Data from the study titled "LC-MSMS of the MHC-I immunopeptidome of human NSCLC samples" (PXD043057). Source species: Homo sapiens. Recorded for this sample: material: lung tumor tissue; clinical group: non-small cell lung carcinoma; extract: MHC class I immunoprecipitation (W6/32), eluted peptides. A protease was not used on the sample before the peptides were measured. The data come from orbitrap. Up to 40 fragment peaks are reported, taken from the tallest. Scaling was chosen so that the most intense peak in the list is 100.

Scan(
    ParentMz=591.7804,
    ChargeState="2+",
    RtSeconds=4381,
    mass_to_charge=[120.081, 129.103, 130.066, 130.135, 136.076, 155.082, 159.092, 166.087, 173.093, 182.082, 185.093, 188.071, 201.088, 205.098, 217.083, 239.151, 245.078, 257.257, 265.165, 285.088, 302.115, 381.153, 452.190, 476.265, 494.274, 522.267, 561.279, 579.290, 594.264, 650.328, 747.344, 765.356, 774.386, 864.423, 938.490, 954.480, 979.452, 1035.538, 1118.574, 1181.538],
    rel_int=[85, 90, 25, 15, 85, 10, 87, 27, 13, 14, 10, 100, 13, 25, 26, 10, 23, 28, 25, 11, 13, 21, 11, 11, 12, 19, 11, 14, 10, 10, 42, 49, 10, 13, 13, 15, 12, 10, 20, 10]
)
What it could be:
#1 EALAHGADVNW (99%)
Monoisotopic mass: 1181.5465 Da; Mass error: -0.2 ppm; Share of listed intensity explained: 33%; Backbone bonds with an ion: 7 of 10; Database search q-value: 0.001; Residues the ladder does not order: E1-A2, L3-H5
Marked peaks: 159.092: immonium W; 765.356: b(8); 747.344: b(8)-H2O; 205.098: y(1); 381.153: int HGAD; 522.267: b(5); 579.290: b(6); 302.115: y(2)-NH3; 201.088: b(2); 173.093: a(2); 864.423: b(9); 494.274: a(5); 561.279: b(6)-H2O; 650.328: b(7)